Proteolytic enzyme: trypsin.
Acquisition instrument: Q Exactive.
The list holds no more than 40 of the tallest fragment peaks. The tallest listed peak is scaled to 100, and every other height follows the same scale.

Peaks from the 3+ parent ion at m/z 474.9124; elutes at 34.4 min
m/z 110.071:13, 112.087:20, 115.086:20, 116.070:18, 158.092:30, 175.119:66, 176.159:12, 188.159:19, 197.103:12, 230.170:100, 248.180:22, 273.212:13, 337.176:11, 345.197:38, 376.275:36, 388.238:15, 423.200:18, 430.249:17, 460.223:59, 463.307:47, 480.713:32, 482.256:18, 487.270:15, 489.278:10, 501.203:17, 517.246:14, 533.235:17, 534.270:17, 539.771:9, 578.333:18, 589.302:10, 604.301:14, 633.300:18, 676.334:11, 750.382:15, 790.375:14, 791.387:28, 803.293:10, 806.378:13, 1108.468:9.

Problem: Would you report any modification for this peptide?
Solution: The answer is yes: a TMT 6/10/11-plex tag on the N-terminus and a TMT 6/10/11-plex tag on K9.

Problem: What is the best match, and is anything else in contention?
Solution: [+229.1629]-DDGRGDDSK[+229.1629] - near certain

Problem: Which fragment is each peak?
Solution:
y1 +K[+229.1629]	376.275
y2 +S	463.307
y3 +D	578.333
y5 +GD	750.382
y7 2+ +GR	482.256
y8 2+ +D	539.771
b1 +[+229.1629]-D	345.197
b2 +D	460.223
b3 +G	517.246
b4 2+ +R	337.176
b6 2+ +GD	423.200
b7 2+ +D	480.713
y4-NH3	676.334
Imm-R-NH3	112.087
cleaved tag	230.170